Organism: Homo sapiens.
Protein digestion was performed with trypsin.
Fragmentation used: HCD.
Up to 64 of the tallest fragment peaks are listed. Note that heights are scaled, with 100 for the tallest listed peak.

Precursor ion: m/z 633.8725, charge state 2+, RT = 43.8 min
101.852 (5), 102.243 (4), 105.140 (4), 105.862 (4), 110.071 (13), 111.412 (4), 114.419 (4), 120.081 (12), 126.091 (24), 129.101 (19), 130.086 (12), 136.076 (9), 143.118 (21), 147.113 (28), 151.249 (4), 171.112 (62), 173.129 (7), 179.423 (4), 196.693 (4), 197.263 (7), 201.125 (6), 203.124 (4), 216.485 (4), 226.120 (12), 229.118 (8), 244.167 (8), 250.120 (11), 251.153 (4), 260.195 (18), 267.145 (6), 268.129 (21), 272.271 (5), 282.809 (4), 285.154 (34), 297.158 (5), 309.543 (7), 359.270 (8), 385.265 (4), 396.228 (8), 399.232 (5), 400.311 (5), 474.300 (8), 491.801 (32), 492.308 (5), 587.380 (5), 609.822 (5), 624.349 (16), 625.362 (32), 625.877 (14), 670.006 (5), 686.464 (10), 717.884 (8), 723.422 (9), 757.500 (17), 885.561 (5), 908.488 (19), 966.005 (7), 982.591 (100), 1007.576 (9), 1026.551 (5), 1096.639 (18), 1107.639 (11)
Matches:
  (+42.01)-KNPQAVLDVLK: confident, 99%
Calculated mass: 1265.7343 Da
Intensity explained: 61%
Bond coverage: 7 of 10
Residues whose order the peaks leave open: P3-V6
Explained peaks: y1-18 (129.10), y1-17 (130.09), a1 (143.12), y1 (147.11), b1 (171.11), int LD-28 (201.13), int PQ (226.12), int LD (229.12), y2 (260.20), b2-18 (267.15), b2-17 (268.13), b2 (285.15), int PQA (297.16), y3 (359.27), y4 (474.30), y9^2+ (491.80), y5 (587.38), precursor-17^2+ (625.36), b8 (908.49), y9 (982.59), y10 (1096.64)